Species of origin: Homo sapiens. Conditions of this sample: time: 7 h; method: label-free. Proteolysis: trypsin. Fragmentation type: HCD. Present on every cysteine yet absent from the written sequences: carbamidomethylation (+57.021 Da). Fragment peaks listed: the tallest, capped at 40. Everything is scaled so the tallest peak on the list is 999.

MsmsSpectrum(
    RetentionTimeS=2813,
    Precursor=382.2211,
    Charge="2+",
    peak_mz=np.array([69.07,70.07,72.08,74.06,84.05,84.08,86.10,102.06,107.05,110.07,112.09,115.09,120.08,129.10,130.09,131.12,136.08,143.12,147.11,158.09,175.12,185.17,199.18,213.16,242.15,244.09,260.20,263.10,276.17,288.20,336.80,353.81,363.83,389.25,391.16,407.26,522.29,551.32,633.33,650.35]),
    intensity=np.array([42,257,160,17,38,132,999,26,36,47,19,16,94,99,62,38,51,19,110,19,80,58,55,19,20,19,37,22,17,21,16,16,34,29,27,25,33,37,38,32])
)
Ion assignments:
ion	m/z
y1	147.11
y2	260.20
y3	407.26
y4	522.29
b3	242.15
y1-H2O	129.10
y1-NH3	130.09
int(DF)	263.10
imm(K-NH3)	84.08
imm(L/I)	86.10
imm(F)	120.08
Top candidate: AIGDFLK
Match confidence: favoured, 80%
Close rivals: IAGFEVK, outside chance, 10%
Neutral mass: 762.428 Da